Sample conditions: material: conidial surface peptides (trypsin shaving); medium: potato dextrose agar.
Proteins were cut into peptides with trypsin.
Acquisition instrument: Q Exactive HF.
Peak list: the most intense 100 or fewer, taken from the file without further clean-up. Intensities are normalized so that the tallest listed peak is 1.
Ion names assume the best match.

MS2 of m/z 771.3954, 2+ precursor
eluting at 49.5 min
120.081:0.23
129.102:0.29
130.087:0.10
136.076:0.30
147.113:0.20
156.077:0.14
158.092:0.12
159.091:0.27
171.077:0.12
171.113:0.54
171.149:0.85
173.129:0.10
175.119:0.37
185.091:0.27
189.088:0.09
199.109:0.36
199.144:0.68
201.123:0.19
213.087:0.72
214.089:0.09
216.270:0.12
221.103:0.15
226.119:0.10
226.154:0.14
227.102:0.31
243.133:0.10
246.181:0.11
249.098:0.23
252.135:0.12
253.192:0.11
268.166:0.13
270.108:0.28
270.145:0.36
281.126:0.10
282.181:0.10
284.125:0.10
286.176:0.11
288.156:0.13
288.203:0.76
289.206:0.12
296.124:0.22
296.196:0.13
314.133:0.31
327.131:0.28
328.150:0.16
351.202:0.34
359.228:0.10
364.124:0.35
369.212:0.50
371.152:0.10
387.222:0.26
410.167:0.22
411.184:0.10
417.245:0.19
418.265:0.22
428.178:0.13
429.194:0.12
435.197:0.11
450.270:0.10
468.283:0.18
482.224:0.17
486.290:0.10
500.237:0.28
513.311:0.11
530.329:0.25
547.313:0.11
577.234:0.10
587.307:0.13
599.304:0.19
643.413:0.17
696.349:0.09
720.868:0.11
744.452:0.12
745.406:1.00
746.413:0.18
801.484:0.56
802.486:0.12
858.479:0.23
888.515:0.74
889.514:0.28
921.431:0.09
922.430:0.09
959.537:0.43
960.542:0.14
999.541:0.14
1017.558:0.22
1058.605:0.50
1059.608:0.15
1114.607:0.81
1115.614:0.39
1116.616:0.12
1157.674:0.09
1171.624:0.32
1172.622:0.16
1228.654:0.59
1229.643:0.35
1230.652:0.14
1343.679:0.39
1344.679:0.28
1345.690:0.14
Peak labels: 1114.607 = y10 | 288.203 = y2 | 888.515 = y8 | 1228.654 = y12 | 801.484 = y7 | 171.113 = a2 | 1343.679 = y13 | 1115.614 = y10 iso1 | 175.119 = y1 | 199.109 = b2 | 1171.624 = y11 | 314.133 = b3 | 327.131 = internal PDGG | 889.514 = y8 iso1 | 270.108 = internal PDG | 1344.679 = y13 iso1 | 530.329 = y4 | 410.167 = b5-H2O | 296.124 = b3-H2O | 1017.558 = y9 | 417.245 = y3 | 643.413 = y5 | 1172.622 = y11 iso1 | 1345.690 = y13 iso2 | 999.541 = y9-H2O | 428.178 = b5 | 802.486 = y7 iso1 | 289.206 = y2 iso1 | 1116.616 = y10 iso2 | 158.092 = y1-NH3 | 720.868 = y14++ | 371.152 = b4 | 284.125 = internal GPE
Candidates, best first:
* TPDGGPESGTILELR - 99%
Molecular formula: C65H108N18O25; Calculated monoisotopic mass: 1540.7733 Da; Error: +1.9 ppm; Cleavages seen: 13 of 14; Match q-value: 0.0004